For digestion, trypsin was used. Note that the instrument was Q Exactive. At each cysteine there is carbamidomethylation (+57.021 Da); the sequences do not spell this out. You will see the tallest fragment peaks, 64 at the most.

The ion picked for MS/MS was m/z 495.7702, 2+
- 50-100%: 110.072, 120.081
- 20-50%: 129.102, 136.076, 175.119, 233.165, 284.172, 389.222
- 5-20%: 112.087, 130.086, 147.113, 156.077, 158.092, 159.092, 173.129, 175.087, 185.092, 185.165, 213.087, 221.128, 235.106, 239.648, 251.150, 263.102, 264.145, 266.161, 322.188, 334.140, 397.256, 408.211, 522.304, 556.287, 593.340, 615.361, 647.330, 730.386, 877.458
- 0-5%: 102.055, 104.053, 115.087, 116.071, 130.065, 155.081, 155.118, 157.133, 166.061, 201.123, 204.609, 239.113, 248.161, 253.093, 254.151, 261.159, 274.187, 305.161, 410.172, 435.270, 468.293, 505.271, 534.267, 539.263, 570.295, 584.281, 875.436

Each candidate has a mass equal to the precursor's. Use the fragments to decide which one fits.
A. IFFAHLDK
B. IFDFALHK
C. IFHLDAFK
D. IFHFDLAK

Result: B, IFDFALHK.

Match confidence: 90%
Matched peaks: 110.072 is imm(H), 120.081 is imm(F), 129.102 is y1-H2O, 130.086 is y1-NH3, 147.113 is y1, 233.165 is a2, 235.106 is FD-CO internal, 251.150 is LH internal, 261.159 is b2, 263.102 is FD internal, 266.161 is y2-H2O, 284.172 is y2, 322.188 is ALH internal, 334.140 is DFA internal, 397.256 is y3, 410.172 is FDF internal, 468.293 is y4, 615.361 is y5, 730.386 is y6, 877.458 is y7